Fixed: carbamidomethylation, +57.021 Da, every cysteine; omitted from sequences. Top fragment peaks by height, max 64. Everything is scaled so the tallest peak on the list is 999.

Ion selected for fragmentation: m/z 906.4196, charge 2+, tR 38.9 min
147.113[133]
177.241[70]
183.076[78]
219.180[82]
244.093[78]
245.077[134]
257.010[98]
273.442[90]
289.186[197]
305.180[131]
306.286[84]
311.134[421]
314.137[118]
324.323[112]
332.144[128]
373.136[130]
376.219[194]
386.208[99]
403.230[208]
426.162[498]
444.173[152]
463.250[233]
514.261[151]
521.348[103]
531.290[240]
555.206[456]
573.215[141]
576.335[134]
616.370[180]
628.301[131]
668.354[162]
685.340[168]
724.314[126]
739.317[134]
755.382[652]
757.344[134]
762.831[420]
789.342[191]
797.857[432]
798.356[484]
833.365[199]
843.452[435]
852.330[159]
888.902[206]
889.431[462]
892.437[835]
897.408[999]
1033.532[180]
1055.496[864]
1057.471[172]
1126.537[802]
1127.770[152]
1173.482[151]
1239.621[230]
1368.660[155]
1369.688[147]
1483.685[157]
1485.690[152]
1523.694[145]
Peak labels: 147.113 (y1 +K) | 289.186 (y3 +AA) | 403.230 (y4 +N) | 531.290 (y5 +Q) | 668.354 (y6 +H) | 755.382 (y7 +S) | 892.437 (y8 +H) | 1055.496 (y9 +Y) | 1126.537 (y10 +A) | 1239.621 (y11 +L) | 1368.660 (y12 +E) | 1483.685 (y13 +D) | 444.173 (b4) | 573.215 (b5 +E) | 757.344 (b7 +LA) | 1057.471 (b9 +YH) | 797.857 (b14^2) | 833.365 (b15^2 +A) | 386.208 (y4-NH3) | 514.261 (y5-NH3) | 183.076 (b2-H2O) | 311.134 (b3-H2O) | 426.162 (b4-H2O) | 555.206 (b5-H2O) | 739.317 (b7-H2O) | 789.342 (b14-NH3^2) | 897.408 (precursor-H2O^2) | 244.093 (internal QD) | 245.077 (internal DE) | 373.136 (internal QDE) | 798.356 (b14^2 isotope)
Plausible peptides:
- EAQDELAYHSHQNAAK (confidence 99%)
PTMs: none
Elemental formula: C76H114N24O28
Calculated monoisotopic mass: 1810.8234 Da
Precursor error: +0.7 ppm
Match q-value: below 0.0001
Source protein: Acetyl-CoA acetyltransferase (B9G79_08785, A0A1Z3N869)
Location: 195-210
Organism: Bdellovibrio bacteriovorus
Measured neutral mass: 1810.825 Da

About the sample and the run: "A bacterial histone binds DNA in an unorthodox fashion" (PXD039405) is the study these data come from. Recorded for this sample: organism: Bdellovibrio bacteriovorus; material: cells; extract: whole cell extract; method: Q Exactive, HCD, 120 min gradient. Digestion protease: trypsin. MS2 fragmentation method: HCD.